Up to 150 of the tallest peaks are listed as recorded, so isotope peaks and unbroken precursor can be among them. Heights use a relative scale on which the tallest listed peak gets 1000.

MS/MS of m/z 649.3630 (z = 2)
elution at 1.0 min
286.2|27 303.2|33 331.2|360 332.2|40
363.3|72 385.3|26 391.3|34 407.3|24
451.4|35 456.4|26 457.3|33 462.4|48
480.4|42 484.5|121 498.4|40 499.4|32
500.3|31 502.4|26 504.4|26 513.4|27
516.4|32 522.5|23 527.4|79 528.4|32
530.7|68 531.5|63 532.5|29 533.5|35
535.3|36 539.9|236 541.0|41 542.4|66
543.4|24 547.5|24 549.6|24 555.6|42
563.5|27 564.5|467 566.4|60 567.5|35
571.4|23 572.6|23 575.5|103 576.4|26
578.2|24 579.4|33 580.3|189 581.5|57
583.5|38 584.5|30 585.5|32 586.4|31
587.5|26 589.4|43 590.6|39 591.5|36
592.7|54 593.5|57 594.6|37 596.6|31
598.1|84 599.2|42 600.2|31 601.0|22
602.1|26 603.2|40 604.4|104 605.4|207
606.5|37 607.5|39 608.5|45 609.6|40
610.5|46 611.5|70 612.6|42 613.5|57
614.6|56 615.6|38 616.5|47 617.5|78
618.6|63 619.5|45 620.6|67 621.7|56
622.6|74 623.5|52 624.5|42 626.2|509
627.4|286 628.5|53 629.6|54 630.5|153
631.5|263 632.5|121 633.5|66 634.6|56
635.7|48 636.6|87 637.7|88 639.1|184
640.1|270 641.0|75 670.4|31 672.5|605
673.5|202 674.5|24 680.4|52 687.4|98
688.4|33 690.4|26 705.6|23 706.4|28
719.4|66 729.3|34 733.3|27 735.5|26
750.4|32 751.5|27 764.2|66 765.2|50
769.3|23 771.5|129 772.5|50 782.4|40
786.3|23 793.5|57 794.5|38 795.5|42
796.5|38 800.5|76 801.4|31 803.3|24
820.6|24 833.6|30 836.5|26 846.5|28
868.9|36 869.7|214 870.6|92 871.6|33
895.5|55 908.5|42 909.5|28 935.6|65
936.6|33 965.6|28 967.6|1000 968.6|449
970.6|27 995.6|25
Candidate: LGC(cam)PVVPLVSTR
Assignment confidence: very strong
PTMs: carbamidomethylation on C3; Error: -8.4 ppm; Share of listed intensity explained: 39%; Bonds covered: 8 of 11; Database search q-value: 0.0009; Observed mass: 1296.711 Da
Labelled peaks: y9 967.6, y6 672.5, b6 626.2, y10^2 564.5, y9 iso1 968.6, b3 331.2, y6 iso1 673.5, y7 771.5, y9^2 484.5, y5 575.5, y8 870.6, b5 527.4, y3 363.3, b9 935.6, y7 iso1 772.5, y4 462.4, a3 303.2, y8 iso1 871.6, b9 iso1 936.6, b5 iso1 528.4, y5 iso1 576.4, b8 836.5

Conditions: Proteolytic enzyme: trypsin. Instrument used: LTQ Orbitrap Velos. Fragment tolerance: 0.5 m/z.